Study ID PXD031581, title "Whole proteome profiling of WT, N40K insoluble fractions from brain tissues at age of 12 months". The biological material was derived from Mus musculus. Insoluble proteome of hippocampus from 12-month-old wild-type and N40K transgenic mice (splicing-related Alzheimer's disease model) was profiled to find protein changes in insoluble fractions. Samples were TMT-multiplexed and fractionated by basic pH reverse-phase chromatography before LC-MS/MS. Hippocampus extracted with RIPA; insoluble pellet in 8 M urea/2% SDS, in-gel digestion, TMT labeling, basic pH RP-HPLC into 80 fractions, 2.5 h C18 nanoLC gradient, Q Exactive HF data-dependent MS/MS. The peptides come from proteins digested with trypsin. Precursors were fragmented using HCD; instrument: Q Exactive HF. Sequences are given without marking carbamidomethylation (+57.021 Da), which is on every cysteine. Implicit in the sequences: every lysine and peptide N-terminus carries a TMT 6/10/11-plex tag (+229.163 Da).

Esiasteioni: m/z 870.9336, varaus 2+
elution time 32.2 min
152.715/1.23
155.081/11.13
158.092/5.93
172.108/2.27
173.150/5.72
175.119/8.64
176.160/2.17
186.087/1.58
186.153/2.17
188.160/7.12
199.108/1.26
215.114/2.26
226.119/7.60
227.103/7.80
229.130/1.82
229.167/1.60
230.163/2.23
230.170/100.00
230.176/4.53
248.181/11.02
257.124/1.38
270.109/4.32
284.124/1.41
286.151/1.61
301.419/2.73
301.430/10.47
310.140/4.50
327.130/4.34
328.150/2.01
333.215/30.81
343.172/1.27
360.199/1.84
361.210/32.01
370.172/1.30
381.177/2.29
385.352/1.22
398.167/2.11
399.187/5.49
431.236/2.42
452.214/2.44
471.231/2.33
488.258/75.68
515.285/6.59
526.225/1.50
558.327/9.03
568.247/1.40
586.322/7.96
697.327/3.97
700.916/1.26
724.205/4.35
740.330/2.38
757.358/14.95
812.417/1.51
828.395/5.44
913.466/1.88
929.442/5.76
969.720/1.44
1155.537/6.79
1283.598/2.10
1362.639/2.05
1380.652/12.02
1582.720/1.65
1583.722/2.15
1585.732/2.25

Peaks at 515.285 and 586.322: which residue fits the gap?
Gap 71.037: alanine (A), residue mass 71.037.

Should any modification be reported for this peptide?
Modifications to report: none.

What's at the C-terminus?
Arginine (R)

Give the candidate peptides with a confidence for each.
MPGAPETAPGDGAGAGR (prob. 0.99)

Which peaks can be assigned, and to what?
155.081 [int PG] | 158.092 [y1-NH3] | 175.119 [y1] | 186.087 [int GAG] | 199.108 [int PE-CO] | 215.114 [y2-NH3] | 226.119 [int PGA] | 227.103 [int PE] | 230.170 [tag ion] | 257.124 [int GAGA] | 270.109 [int PGD] | 286.151 [y3-NH3] | 310.140 [int PET-H2O] | 327.130 [int PGDG] | 328.150 [int PET] | 333.215 [a1] | 343.172 [y4-NH3] | 360.199 [y4] | 361.210 [b1] | 398.167 [int PGDGA] | 399.187 [int APET] | 431.236 [y5] | 452.214 [int PGAPE] | 471.231 [y6-NH3] | 488.258 [y6] | 515.285 [b3] | 558.327 [a4] | 586.322 [b4] | 740.330 [y9-NH3] | 757.358 [y9] | 812.417 [b6] | 828.395 [y10] | 913.466 [b7] | 929.442 [y11] | 1155.537 [y13] | 1283.598 [y15] | 1362.639 [y16-H2O] | 1380.652 [y16]

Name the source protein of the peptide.
Rho-associated protein kinase (Rock2, F8VPK5), residues 10 to 26.

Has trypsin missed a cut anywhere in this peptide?
No missed cleavages.

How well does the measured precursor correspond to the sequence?
Calc. m/z 870.9305, error +3.6 ppm.

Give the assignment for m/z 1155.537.
Peak m/z 1155.537 -> y13: the last 13 residues (PETAPGDGAGAGR), charge 1+.